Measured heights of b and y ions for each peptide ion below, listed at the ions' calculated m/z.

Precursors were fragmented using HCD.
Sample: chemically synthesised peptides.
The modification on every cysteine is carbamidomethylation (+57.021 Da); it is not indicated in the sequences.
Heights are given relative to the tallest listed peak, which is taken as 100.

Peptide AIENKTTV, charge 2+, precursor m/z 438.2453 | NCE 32
* 804.446 -> 7 y7
* 758.404 -> 6 b7
* 691.362 -> 100 y6
* 657.357 -> 11 b6
* 562.320 -> 48 y5
* 448.277 -> 45 y4
* 428.214 -> 7 b4
* 402.727 -> 9 y7++
* 320.182 -> 7 y3
* 314.171 -> 7 b3
* 219.134 -> 22 y2
* 185.128 -> 100 b2
* 118.086 -> 36 y1

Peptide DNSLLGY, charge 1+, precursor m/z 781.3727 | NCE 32
* 543.277 -> 5 b5
* 430.193 -> 28 b4
* 352.187 -> 6 y3
* 317.109 -> 100 b3
* 239.103 -> 9 y2
* 230.077 -> 51 b2
* 182.081 -> 11 y1

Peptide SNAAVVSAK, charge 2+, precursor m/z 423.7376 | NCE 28
* 759.436 -> 4 y8
* 645.393 -> 100 y7
* 503.319 -> 97 y5
* 404.250 -> 57 y4
* 344.156 -> 8 b4
* 305.182 -> 50 y3
* 273.119 -> 29 b3
* 218.150 -> 14 y2
* 202.082 -> 86 b2
* 147.113 -> 46 y1

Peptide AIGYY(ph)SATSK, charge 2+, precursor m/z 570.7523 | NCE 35
* 956.376 -> 100 y8
* 899.355 -> 13 y7
* 736.291 -> 52 y6
* 535.234 -> 2 y9++
* 493.262 -> 29 y5
* 478.692 -> 8 y8++
* 450.181 -> 15 y7++
* 406.230 -> 14 y4
* 335.193 -> 26 y3
* 242.150 -> 8 b3
* 234.145 -> 16 y2
* 185.128 -> 27 b2
* 147.113 -> 7 y1

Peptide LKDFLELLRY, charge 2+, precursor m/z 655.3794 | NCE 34
* 1196.667 -> 4 y9
* 1068.572 -> 100 y8
* 953.545 -> 35 y7
* 859.492 -> 2 b7
* 806.477 -> 23 y6
* 746.408 -> 1 b6
* 693.393 -> 25 y5
* 617.366 -> 3 b5
* 598.837 -> 21 y9++
* 564.842 -> 2 b9++
* 564.350 -> 12 y4
* 504.282 -> 4 b4
* 451.266 -> 5 y3
* 357.213 -> 14 b3
* 338.182 -> 4 y2
* 242.186 -> 14 b2